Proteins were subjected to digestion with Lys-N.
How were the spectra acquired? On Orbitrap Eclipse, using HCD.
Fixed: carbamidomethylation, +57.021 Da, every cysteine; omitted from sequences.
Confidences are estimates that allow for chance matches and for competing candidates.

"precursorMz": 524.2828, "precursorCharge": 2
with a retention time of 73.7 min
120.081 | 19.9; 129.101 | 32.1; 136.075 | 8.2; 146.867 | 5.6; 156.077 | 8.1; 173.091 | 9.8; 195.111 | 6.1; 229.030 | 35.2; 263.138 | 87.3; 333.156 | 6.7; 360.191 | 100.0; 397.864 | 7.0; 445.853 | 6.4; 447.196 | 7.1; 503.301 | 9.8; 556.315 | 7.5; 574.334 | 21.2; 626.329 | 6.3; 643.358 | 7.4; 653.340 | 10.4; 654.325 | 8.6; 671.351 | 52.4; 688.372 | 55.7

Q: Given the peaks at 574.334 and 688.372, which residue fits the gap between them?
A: A gap of 114.038 fits asparagine (N), residue mass 114.043.

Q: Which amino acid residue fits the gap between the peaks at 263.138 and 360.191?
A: That is a gap of 97.053, so it matches proline (P) (residue mass 97.053).

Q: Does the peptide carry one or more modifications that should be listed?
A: Nope.

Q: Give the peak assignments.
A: 360.191: y3 | 263.138: y2 | 688.372: b6 | 671.351: b6-17 | 574.334: b5 | 120.081: F immonium | 503.301: b4 | 556.315: b5-18 | 447.196: int(NFAN) | 333.156: int(NFA) | 195.111: int(PP)

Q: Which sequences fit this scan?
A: KLNFANPPF - 0.99

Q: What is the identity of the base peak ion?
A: m/z 360.191 corresponds to y3, i.e. the last 3 residues (PPF), charge 1+.

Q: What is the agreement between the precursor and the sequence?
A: The calculated m/z is 524.2847, so the error is -3.7 ppm.

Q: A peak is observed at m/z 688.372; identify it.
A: It is b6 at m/z 688.372: the first 6 residues (KLNFAN), charge 1+.